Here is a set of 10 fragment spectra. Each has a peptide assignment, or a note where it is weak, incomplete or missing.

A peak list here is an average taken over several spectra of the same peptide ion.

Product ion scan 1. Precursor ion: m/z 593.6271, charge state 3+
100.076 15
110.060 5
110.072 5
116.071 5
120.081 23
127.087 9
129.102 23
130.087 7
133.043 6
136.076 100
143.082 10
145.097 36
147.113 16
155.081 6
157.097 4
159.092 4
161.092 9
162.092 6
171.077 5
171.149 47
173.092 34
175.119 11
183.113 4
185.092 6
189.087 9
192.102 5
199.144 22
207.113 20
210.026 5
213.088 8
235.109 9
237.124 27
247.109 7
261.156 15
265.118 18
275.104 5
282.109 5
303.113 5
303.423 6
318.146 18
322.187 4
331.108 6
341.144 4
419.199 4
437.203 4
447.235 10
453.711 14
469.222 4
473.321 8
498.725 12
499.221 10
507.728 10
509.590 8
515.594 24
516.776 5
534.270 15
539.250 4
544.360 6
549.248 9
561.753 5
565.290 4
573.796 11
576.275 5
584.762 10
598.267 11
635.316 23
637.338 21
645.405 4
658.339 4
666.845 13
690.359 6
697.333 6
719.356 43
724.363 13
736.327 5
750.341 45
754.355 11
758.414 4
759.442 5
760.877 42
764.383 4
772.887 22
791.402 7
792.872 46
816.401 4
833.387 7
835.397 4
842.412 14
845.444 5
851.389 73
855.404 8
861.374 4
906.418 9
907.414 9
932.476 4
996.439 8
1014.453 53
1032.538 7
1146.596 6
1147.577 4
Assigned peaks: 120.08 (immonium F) | 175.12 (y1) | 207.11 (a2) | 235.11 (b2) | 473.32 (y4) | 515.59 (y15+++) | 516.78 (y10++) | 544.36 (y5) | 565.29 (y11-NH3++) | 573.80 (y11++) | 645.41 (y6) | 658.34 (y13-NH3++) | 666.85 (y13++) | 724.36 (y14++) | 759.44 (y7) | 764.38 (y15-NH3++) | 772.89 (y15++) | 816.40 (y16++) | 1032.54 (y10) | 1146.60 (y11)
What it could be:
1) FSPDSVNGSENTAGLKR, 90%
Modifications: none
Elemental formula: C74H119N23O28
Explained intensity: 15%

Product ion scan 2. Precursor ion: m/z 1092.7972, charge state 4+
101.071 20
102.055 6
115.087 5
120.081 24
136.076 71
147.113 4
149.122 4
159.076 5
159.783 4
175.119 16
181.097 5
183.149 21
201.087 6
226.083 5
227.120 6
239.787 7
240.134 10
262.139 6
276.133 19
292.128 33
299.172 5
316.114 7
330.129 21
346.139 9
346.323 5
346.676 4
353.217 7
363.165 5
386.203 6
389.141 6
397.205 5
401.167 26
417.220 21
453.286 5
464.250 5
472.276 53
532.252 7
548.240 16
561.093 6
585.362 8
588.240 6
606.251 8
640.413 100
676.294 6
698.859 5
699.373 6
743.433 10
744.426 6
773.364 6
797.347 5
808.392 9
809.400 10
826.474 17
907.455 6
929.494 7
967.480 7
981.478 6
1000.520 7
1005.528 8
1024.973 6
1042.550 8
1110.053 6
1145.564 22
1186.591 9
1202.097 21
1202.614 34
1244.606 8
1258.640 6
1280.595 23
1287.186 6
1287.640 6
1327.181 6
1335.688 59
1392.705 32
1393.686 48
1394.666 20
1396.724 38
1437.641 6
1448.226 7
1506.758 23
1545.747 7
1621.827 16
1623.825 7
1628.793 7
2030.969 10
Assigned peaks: 101.07 (immonium Q) | 102.06 (immonium E) | 120.08 (immonium F) | 136.08 (immonium Y) | 147.11 (y1) | 159.08 (a2) | 262.14 (y2) | 299.17 (GAAV internal) | 316.11 (b3) | 386.20 (GSIQ internal) | 397.21 (PIDA internal) | 472.28 (y4) | 585.36 (y5) | 698.86 (y14++) | 743.43 (y7) | 744.43 (y7 M+1) | 929.49 (y9) | 1000.52 (y10) | 1186.59 (y12) | 1244.61 (b25-H2O++) | 1394.67 (y41+++) | 1396.72 (y14) | 1506.76 (y15-H2O) | 1621.83 (y16)
What it could be:
1) GEEYIVGQAAHN(deam)YLFEAGGAAVLGSIQPQPIDAAADGTLPLN(deam)K, 85%
Modifications: deamidation on N12 and deamidation on N42
Elemental formula: C195H299N49O65
Explained intensity: 31%

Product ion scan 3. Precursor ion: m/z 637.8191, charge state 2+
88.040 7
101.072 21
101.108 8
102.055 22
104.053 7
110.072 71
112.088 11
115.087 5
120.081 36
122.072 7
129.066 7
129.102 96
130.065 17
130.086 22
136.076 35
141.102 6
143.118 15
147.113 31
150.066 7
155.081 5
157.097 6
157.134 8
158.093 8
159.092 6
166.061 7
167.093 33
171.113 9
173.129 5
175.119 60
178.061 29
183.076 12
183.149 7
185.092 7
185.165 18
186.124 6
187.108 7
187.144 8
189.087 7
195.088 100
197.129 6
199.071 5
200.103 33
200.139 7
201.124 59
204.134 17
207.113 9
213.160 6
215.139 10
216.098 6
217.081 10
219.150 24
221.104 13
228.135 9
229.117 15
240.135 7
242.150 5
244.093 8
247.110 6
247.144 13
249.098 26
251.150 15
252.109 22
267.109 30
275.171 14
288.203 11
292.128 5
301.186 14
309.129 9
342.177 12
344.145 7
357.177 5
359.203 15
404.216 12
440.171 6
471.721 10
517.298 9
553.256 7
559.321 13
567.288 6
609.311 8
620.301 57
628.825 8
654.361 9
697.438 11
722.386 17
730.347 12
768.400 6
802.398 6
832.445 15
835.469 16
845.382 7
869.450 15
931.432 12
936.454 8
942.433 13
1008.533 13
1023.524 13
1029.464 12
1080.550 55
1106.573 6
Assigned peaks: 104.05 (immonium M) | 110.07 (immonium H) | 112.09 (immonium R-NH3) | 136.08 (immonium Y) | 158.09 (y1-NH3) | 167.09 (a2) | 175.12 (y1) | 195.09 (b2) | 252.11 (b3) | 309.13 (b4) | 342.18 (y3-NH3) | 359.20 (y3) | 440.17 (b5) | 553.26 (b6) | 559.32 (y5) | 609.31 (y11++) | 722.39 (y6) | 835.47 (y7) | 1023.52 (y9) | 1080.55 (y10)
What it could be:
1) GHGGMLYSLPSR, 99%
Modifications: none
Elemental formula: C55H87N17O16S
Explained intensity: 32%

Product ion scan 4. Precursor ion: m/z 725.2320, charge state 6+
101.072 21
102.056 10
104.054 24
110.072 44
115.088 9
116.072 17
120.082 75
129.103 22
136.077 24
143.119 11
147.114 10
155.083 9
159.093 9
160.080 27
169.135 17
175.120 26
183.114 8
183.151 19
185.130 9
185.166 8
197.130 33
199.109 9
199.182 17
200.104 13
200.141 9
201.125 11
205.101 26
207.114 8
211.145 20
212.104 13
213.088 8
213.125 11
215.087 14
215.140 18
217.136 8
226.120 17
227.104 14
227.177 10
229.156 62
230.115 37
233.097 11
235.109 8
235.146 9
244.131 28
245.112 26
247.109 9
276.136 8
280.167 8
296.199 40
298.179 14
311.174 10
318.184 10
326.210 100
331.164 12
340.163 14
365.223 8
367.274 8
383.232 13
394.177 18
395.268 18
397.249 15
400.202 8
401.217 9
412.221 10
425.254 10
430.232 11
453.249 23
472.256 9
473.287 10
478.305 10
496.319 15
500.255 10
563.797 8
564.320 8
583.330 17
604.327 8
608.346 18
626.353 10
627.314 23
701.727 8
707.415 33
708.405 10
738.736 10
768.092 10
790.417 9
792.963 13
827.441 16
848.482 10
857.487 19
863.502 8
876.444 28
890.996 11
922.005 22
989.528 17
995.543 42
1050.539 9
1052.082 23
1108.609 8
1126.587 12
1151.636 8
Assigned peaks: 101.07 (immonium Q) | 102.06 (immonium E) | 104.05 (immonium M) | 110.07 (immonium H) | 120.08 (immonium F) | 175.12 (y1) | 205.10 (b2) | 318.18 (b3) | 473.29 (y4) | 563.80 (y10++) | 604.33 (y5) | 876.44 (y8) | 989.53 (y9) | 1126.59 (y10)
What it could be:
1) FGLAATQVLQLVETLREAGRLDSLQLLHFHLGSQMANIR, 60%

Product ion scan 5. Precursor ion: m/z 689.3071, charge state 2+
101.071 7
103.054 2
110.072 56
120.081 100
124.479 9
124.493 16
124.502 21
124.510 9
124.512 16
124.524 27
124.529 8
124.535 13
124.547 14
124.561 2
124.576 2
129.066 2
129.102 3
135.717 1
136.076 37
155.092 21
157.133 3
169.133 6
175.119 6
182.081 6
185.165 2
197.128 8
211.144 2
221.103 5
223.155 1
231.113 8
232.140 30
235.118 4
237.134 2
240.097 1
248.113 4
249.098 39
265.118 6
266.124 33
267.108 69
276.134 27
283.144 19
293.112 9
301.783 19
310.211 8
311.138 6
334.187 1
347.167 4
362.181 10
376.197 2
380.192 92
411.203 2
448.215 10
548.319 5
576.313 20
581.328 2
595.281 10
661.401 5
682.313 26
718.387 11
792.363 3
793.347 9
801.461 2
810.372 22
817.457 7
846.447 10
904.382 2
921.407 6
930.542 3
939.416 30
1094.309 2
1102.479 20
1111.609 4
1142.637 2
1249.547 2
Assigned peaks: 101.07 (a2) | 120.08 (immonium F) | 129.07 (b2) | 136.08 (immonium Y) | 175.12 (y1) | 232.14 (y2) | 276.13 (b3) | 347.17 (y3) | 448.22 (y4) | 595.28 (y5) | 682.31 (y6) | 792.36 (y7-H2O) | 793.35 (y7-NH3) | 810.37 (y7) | 921.41 (y8-H2O) | 939.42 (y8) | 1102.48 (y9) | 1249.55 (y10)
What it could be:
1) GAFYEQSFTDGR, 99%
Modifications: none
Elemental formula: C61H84N16O21
Explained intensity: 35%

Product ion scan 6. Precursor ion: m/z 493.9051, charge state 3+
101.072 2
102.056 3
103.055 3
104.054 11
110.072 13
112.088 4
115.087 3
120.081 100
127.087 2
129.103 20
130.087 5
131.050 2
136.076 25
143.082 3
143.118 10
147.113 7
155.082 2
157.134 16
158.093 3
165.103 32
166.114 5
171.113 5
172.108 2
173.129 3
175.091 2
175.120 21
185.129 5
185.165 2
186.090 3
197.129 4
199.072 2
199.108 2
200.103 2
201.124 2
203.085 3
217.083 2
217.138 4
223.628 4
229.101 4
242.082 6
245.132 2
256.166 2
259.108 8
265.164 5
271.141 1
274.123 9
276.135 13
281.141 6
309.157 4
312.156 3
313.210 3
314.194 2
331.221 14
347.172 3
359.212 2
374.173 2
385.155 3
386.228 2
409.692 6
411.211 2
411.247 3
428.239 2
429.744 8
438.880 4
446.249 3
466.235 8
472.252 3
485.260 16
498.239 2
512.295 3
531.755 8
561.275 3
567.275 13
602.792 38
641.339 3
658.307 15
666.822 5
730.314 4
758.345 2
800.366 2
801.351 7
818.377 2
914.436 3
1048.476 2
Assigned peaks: 101.07 (immonium Q) | 104.05 (immonium M) | 112.09 (immonium R-NH3) | 115.09 (AA-CO internal) | 120.08 (immonium F) | 143.08 (AA internal) | 157.13 (LA-CO internal) | 158.09 (y1-NH3) | 166.11 (y2++) | 172.11 (QA-CO internal) | 175.09 (AM-CO internal) | 175.12 (y1) | 185.13 (LA internal) | 200.10 (QA internal) | 203.09 (AM internal) | 217.14 (ML-CO internal) | 223.63 (y3++) | 245.13 (ML internal) | 256.17 (LAA internal) | 259.11 (b2-NH3) | 271.14 (QAA internal) | 274.12 (AAM internal) | 276.14 (b2) | 281.14 (y4++) | 313.21 (y2-H2O) | 314.19 (y2-NH3) | 331.22 (y2) | 347.17 (b3) | 374.17 (y6++) | 409.69 (y7++) | 428.24 (y3-H2O) | 446.25 (y3) | 466.24 (y8++) | 531.76 (y9++) | 561.28 (y4) | 567.28 (y10++) | 602.79 (y11++) | 666.82 (y12++) | 730.31 (y6-NH3) | 800.37 (y7-H2O) | 801.35 (y7-NH3) | 818.38 (y7) | 914.44 (y8-NH3)
What it could be:
1) FQAAMLAADDDRR, 99%
Modifications: none
Elemental formula: C61H98N20O21S
Explained intensity: 60%

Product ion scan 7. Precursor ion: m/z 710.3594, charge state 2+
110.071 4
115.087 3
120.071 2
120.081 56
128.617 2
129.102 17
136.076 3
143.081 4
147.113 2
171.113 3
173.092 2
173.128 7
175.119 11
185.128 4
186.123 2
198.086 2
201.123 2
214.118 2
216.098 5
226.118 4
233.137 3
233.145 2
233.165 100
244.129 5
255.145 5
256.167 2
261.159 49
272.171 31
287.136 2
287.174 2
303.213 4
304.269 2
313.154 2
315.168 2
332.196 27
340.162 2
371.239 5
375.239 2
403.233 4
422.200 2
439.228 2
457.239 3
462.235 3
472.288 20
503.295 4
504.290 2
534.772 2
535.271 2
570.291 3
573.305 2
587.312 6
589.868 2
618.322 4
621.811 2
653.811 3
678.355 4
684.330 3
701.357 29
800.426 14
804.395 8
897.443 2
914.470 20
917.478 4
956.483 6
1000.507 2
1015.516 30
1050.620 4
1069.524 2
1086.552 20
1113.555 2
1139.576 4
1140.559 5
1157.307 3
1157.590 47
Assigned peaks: 115.09 (AA-CO internal) | 120.08 (immonium F) | 143.08 (AA internal) | 173.09 (AT internal) | 173.13 (TV-CO internal) | 175.12 (y1) | 185.13 (IA internal) | 201.12 (TV internal) | 226.12 (AAT-H2O internal) | 233.17 (a2) | 244.13 (AAT internal) | 255.15 (y2-NH3) | 256.17 (IAA internal) | 261.16 (b2) | 272.17 (y2) | 332.20 (b3) | 371.24 (y3) | 375.24 (a4) | 403.23 (b4) | 472.29 (y4) | 570.29 (y5-NH3) | 587.31 (y5) | 684.33 (y6-H2O) | 701.36 (precursor-H2O++)
What it could be:
1) FIAATN(deam)VN(deam)DTVPR, 99%
Modifications: deamidation on N6 and deamidation on N8
Elemental formula: C62H98N16O22
Explained intensity: 58%

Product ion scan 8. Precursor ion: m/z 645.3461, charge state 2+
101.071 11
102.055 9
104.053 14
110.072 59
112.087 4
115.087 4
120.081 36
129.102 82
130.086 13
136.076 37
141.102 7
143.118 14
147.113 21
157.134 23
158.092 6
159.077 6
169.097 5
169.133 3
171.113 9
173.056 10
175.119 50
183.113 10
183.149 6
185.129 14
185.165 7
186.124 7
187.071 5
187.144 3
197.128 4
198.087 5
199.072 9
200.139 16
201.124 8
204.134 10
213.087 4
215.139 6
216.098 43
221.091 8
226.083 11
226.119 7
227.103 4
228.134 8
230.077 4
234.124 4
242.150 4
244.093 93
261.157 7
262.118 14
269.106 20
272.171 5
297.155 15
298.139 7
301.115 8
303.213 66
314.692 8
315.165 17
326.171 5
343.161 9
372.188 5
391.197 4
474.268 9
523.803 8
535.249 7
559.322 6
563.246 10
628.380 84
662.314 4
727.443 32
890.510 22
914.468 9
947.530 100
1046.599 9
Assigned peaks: 112.09 (immonium R-NH3) | 136.08 (immonium Y) | 143.12 (AV-CO internal) | 158.09 (y1-NH3) | 159.08 (DA-CO internal) | 169.13 (VP-CO internal) | 171.11 (AV internal) | 173.06 (b2) | 175.12 (y1) | 187.07 (DA internal) | 197.13 (VP internal) | 216.10 (a3) | 221.09 (GY internal) | 226.08 (b3-H2O) | 228.13 (AVG internal) | 244.09 (b3) | 303.21 (y2) | 315.17 (a4) | 326.17 (PLD internal) | 343.16 (b4) | 391.20 (AVGY internal) | 474.27 (y8++) | 523.80 (y9++) | 535.25 (a6) | 559.32 (y10++) | 563.25 (b6) | 628.38 (y5) | 662.31 (b7) | 727.44 (y6) | 890.51 (y7) | 947.53 (y8) | 1046.60 (y9)
What it could be:
1) GDAVGYVPLDKR, 99%
Modifications: none
Elemental formula: C57H92N16O18
Explained intensity: 58%

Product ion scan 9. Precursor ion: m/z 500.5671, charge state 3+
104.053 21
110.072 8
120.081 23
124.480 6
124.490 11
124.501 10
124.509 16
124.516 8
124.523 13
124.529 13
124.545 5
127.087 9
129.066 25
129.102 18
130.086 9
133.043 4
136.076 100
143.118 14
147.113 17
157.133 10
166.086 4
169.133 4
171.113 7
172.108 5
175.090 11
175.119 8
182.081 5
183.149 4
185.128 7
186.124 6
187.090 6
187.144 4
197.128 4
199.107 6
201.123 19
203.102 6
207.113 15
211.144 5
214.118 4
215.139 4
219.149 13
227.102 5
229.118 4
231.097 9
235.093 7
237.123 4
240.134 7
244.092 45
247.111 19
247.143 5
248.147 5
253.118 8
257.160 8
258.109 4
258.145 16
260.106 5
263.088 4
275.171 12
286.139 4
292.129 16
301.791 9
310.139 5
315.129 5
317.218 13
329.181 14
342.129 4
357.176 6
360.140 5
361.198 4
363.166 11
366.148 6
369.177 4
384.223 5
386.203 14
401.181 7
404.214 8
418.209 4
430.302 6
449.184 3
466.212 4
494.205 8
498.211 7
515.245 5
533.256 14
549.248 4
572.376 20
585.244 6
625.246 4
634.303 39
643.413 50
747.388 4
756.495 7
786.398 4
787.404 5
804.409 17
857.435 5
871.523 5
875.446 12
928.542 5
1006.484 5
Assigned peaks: 104.05 (immonium M) | 129.07 (b2) | 129.10 (y1-H2O) | 130.09 (y1-NH3) | 136.08 (immonium Y) | 147.11 (y1) | 257.16 (y2-H2O) | 258.15 (y2-NH3) | 260.11 (MAG internal) | 275.17 (y2) | 292.13 (b3) | 342.13 (TEE-H2O internal) | 360.14 (TEE internal) | 363.17 (b4) | 366.15 (YAM internal) | 386.20 (y3-H2O) | 404.21 (y3) | 466.21 (a5) | 494.21 (b5) | 515.25 (y4-H2O) | 533.26 (y4) | 625.25 (b6) | 634.30 (y5) | 747.39 (y6) | 786.40 (y7-H2O) | 804.41 (y7) | 857.44 (y8-H2O) | 875.45 (y8) | 1006.48 (y9)
What it could be:
1) GAYAMMAGLTEEQK, 99%
Modifications: none
Elemental formula: C63H102N16O22S2
Explained intensity: 40%

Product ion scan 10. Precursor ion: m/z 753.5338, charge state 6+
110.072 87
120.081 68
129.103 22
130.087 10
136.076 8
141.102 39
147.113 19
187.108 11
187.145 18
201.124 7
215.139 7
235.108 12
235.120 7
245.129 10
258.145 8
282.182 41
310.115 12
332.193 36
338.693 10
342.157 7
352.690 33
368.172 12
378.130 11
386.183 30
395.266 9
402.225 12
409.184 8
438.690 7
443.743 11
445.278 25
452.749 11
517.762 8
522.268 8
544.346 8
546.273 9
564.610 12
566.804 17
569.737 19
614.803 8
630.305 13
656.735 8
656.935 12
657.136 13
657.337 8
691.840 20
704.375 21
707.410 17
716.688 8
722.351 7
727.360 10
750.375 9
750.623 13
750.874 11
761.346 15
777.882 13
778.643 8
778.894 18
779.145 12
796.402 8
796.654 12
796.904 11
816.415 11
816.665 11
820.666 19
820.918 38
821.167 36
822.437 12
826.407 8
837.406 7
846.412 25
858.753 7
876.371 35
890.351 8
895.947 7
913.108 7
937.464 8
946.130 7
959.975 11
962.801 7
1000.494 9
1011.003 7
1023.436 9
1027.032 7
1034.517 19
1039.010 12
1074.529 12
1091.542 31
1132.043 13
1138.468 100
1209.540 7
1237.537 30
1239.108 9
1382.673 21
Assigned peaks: 110.07 (immonium H) | 120.08 (immonium F) | 129.10 (y1-H2O) | 130.09 (y1-NH3) | 136.08 (immonium Y) | 147.11 (y1) | 187.15 (TL-CO internal) | 201.12 (VT internal) | 215.14 (TL internal) | 235.12 (HP internal) | 245.13 (PF internal) | 258.15 (y2-NH3) | 282.18 (PAI internal) | 310.12 (GDH internal) | 332.19 (y3) | 368.17 (b3-H2O) | 378.13 (DFD internal) | 386.18 (b3) | 395.27 (PAIL internal) | 409.18 (GDHV internal) | 438.69 (b7++) | 445.28 (y4) | 517.76 (y9++) | 544.35 (y5) | 546.27 (y10++) | 564.61 (y16+++) | 569.74 (b9++) | 614.80 (y11++) | 630.31 (b5) | 691.84 (y13++) | 707.41 (y6) | 716.69 (y22+++) | 727.36 (y14++) | 761.35 (b6) | 777.88 (y15++) | 822.44 (y7) | 826.41 (y25+++) | 837.41 (y16-H2O++) | 846.41 (y16++) | 876.37 (b7) | 895.95 (y17++) | 937.46 (y8) | 959.98 (y19++) | 1023.44 (b8) | 1034.52 (y9) | 1039.01 (y21++) | 1074.53 (y22++) | 1091.54 (y10) | 1132.04 (y23++) | 1138.47 (b9) | 1209.54 (a10) | 1237.54 (b10) | 1239.11 (y25++) | 1382.67 (y13)
What it could be:
1) FTHPFMDFDVPAILGDHVTLDAGTGAVHTAPGHGPDDYVIGQK, 99%
Modifications: none
Elemental formula: C204H299N53O62S
Explained intensity: 66%

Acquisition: Origin (species): Escherichia coli. Fragmentation was done with HCD.